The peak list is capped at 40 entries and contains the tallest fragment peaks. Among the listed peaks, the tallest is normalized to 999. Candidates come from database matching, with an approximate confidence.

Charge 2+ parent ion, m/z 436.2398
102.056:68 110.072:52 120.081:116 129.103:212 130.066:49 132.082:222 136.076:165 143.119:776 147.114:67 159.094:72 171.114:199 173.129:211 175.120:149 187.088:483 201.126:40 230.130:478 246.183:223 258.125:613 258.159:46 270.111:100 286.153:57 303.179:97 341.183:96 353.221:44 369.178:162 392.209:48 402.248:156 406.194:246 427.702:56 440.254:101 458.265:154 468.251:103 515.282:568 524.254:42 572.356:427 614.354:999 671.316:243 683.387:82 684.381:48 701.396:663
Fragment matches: 129.103: y1-H2O+; 147.114: y1+; 159.094: immonium W; 230.130: a2+; 246.183: y2+; 258.125: b2+; 270.111: int(GPD); 369.178: int(VGPD); 392.209: y7-NH3++; 440.254: y4-H2O+; 458.265: y4+; 515.282: y5+; 614.354: y6+
Putative peptide: AWVGPDVK
Confidence: secure
Runners-up: none in contention
Modified residues: none
Molecular formula: C41H62N10O11
Precursor error: +5.8 ppm
Explained intensity: 43%
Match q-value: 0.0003
Neutral mass: 870.465 Da
Order not shown by the fragments: A1-W2, P5-D6

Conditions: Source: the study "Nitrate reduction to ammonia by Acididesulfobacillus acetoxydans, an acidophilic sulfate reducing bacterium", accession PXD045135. Source organism: Acididesulfobacillus acetoxydans. Conditions of this sample: strain: DSM 29876; material: cells; medium: anoxic basal medium with glycerol and yeast extract; time: mid-exponential phase; treatment: nitrate as electron acceptor (20 mM nitrate). The digesting enzyme was trypsin. Tandem mass spectra were obtained on Orbitrap Exploris 480 by means of HCD fragmentation.